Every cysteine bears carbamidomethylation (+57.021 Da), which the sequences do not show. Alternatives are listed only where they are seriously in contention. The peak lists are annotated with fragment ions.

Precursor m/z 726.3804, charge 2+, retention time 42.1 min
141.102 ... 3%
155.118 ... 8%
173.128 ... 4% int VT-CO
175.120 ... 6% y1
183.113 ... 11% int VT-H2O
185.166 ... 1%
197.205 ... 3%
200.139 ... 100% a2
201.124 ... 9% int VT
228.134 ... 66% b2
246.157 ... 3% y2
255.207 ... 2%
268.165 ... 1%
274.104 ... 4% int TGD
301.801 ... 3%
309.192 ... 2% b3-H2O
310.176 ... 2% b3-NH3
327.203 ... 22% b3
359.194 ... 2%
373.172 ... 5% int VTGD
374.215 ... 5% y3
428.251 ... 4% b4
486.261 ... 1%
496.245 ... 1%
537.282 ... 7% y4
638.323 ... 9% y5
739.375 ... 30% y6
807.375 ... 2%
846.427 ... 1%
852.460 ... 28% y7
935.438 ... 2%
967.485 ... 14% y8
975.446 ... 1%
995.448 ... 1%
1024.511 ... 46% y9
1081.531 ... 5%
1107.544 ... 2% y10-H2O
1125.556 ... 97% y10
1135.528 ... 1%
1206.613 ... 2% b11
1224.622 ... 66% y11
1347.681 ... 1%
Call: NIVTGDITTYQAR
Assignment confidence: very high
Competing matches: -
Modified residues: none
Monoisotopic mass: 1450.7416 Da
Explained intensity: 93%
Bonds covered: 11 of 12
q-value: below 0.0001
Source protein: L-ornithine N(5)-monooxygenase (SMACR_07744, A0A8S8ZJ17)
Organism: Sordaria macrospora
Measured neutral mass: 1450.746 Da
Order not fixed by the main ion series: N1-I2

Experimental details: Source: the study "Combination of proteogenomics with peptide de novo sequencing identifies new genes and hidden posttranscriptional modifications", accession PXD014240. The sample was taken from Sordaria macrospora. The sample: strain: R19027 (wild type); genotype: wild type; genome: PRJNA391581; material: mycelium; time: 7 days; medium: BMM liquid medium; method: trypsin digestion, pH 8. Proteins were digested with trypsin.